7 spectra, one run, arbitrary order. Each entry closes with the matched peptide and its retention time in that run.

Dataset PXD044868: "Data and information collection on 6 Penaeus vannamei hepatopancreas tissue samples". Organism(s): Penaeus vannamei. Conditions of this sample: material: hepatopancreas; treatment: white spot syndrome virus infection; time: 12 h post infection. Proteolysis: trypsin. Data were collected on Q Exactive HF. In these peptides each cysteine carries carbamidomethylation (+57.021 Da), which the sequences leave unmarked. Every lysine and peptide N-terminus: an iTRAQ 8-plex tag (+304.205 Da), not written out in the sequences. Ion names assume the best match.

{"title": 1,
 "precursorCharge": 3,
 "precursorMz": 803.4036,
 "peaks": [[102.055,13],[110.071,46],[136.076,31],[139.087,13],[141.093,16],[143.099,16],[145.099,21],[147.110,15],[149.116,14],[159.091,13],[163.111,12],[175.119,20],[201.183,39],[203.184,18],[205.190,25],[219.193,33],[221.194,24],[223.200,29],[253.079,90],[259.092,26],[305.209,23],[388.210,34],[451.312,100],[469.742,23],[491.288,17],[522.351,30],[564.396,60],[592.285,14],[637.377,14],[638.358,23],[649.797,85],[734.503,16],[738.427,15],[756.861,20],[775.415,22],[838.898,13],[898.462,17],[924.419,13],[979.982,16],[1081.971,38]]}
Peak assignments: 110.071: H immonium, 136.076: Y immonium, 159.091: W immonium, 305.209: whole tag, 388.210: b3²⁺, 451.312: y1, 469.742: b4²⁺, 491.288: b1, 522.351: y2, 592.285: b6²⁺, 637.377: y3, 638.358: b2, 649.797: b7²⁺, 738.427: y4, 775.415: b3, 898.462: y5
Hits: {"WFHYMNDVLCTDAK": "99%"}
Retention time: 53.1 min

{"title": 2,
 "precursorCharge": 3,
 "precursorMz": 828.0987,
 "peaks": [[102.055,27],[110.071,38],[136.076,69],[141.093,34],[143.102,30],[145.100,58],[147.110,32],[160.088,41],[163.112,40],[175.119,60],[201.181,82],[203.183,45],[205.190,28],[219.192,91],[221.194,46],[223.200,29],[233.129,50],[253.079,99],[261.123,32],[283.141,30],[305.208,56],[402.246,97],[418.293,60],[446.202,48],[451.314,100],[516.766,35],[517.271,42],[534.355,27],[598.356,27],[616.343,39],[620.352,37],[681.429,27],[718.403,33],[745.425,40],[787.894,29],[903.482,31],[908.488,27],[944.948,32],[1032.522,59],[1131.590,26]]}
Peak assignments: 102.055: E immonium, 136.076: Y immonium, 418.293: b1, 451.314: y1, 534.355: y2-CH4SO, 598.356: y2, 718.403: b4, 745.425: y3, 903.482: b6, 908.488: y4, 1032.522: b7, 1131.590: b8
Hits: {"INADGQEVSENLYFM(ox)K": "99%"}
Retention time: 42.2 min

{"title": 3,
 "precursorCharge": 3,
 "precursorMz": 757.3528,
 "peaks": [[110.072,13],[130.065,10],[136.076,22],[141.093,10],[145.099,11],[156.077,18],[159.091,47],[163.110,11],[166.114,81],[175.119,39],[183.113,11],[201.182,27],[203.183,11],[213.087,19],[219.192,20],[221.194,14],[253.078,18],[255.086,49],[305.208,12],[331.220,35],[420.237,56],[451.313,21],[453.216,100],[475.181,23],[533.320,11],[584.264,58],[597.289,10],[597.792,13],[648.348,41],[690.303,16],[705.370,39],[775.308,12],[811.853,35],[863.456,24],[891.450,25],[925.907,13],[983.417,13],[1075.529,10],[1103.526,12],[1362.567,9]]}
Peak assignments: 159.091: W immonium, 166.114: y2²⁺, 175.119: y1, 213.087: int PD, 331.220: y2, 420.237: b1, 453.216: y7²⁺, 475.181: int PDFD, 533.320: b2, 584.264: y9²⁺, 648.348: b3, 690.303: y11²⁺, 705.370: b4, 775.308: y6-NH3, 811.853: y13²⁺, 863.456: a5, 891.450: b5, 925.907: y15²⁺, 1075.529: a7, 1103.526: b7, 1362.567: y11-NH3
Hits: {"DLDGWPDFDLGCEDRR": "99%"}
Retention time: 48.6 min

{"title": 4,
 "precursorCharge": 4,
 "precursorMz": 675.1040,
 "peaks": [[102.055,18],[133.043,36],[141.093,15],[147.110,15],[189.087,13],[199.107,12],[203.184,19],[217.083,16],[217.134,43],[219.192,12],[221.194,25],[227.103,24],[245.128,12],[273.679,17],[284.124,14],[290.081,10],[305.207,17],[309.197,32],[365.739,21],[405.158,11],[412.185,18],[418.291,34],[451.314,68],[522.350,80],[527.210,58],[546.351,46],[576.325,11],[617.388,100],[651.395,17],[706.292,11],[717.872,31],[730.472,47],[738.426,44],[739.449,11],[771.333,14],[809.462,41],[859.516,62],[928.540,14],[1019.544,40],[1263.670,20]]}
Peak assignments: 102.055: E immonium, 133.043: C(cam) immonium, 189.087: int SE-CO, 199.107: int PE-CO, 217.083: int SE, 217.134: int PF-CO, 227.103: int PE, 245.128: int PF, 284.124: int PEG, 290.081: int EC, 405.158: int CPF, 418.291: b1, 451.314: y1, 522.350: y2, 527.210: int PEGQD, 546.351: b2, 617.388: b3, 651.395: y3, 717.872: y11²⁺, 730.472: b4, 738.426: y4, 809.462: y5, 859.516: b5, 1019.544: b6, 1263.670: b8
Hits: {"LQAIECPFPEGQDVASEAK": "99%"}
Retention time: 47.5 min

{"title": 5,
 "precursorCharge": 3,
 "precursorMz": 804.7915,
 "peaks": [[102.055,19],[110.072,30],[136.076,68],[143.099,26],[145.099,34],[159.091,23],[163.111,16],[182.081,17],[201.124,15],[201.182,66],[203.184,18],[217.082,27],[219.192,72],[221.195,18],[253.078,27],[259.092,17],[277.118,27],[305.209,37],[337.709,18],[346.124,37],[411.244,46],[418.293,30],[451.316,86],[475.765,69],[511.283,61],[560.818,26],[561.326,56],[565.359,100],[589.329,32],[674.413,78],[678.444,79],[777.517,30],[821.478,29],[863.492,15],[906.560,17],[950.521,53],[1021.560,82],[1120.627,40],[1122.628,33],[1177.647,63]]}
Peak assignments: 102.055: E immonium, 201.124: int IS, 217.082: int SE, 259.092: int EE, 277.118: int FE, 305.209: whole tag, 346.124: int SEE, 451.316: y1, 561.326: b3, 565.359: y2, 674.413: b4, 678.444: y3, 777.517: y4, 821.478: b5, 906.560: y5, 950.521: b6, 1021.560: b7, 1120.627: b8, 1122.628: y7, 1177.647: b9
Hits: {"GAQIFEAVGISEEVINK": "99%"}
Retention time: 54.4 min

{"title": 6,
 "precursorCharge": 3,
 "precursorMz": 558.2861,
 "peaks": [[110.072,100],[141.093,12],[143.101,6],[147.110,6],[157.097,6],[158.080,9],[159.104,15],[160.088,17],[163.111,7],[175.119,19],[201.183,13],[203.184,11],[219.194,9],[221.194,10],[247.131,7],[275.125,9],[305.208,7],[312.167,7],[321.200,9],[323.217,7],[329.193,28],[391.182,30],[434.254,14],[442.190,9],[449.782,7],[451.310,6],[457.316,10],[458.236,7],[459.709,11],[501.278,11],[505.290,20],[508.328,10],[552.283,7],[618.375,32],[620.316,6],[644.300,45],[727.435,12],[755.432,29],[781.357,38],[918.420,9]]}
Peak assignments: 110.072: H immonium, 175.119: y1, 247.131: int HH-CO, 275.125: int HH, 312.167: y3-NH3, 329.193: y3, 391.182: y7²⁺, 434.254: b1, 458.236: y4, 459.709: y8²⁺, 505.290: b2, 552.283: precursor-H2O³⁺, 618.375: b3, 644.300: y6, 727.435: a4, 755.432: b4, 781.357: y7, 918.420: y8
Hits: {"EALHHHGEEPGR": "99%"}
Retention time: 13.2 min

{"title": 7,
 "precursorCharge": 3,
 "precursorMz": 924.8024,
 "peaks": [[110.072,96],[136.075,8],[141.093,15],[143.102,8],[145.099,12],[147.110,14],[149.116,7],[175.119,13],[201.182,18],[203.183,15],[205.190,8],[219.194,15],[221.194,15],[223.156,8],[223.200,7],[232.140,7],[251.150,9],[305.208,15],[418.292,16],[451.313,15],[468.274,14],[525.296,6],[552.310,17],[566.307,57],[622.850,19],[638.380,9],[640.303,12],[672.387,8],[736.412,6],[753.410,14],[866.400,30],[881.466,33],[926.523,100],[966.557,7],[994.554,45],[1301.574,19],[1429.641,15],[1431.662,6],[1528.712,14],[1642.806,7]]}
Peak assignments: 110.072: H immonium, 136.075: Y immonium, 175.119: y1, 223.156: int LH-CO, 251.150: int LH, 468.274: b1, 525.296: b2, 566.307: b7²⁺, 622.850: b8²⁺, 638.380: b3, 640.303: y5, 672.387: b9²⁺, 736.412: b10²⁺, 753.410: b4, 866.400: y7, 881.466: b5, 966.557: a6, 994.554: b6, 1301.574: y11, 1429.641: y12, 1528.712: y13
Hits: {"YGIDQLHLVQGSYQPESYSQR": "99%"}
Retention time: 42.9 min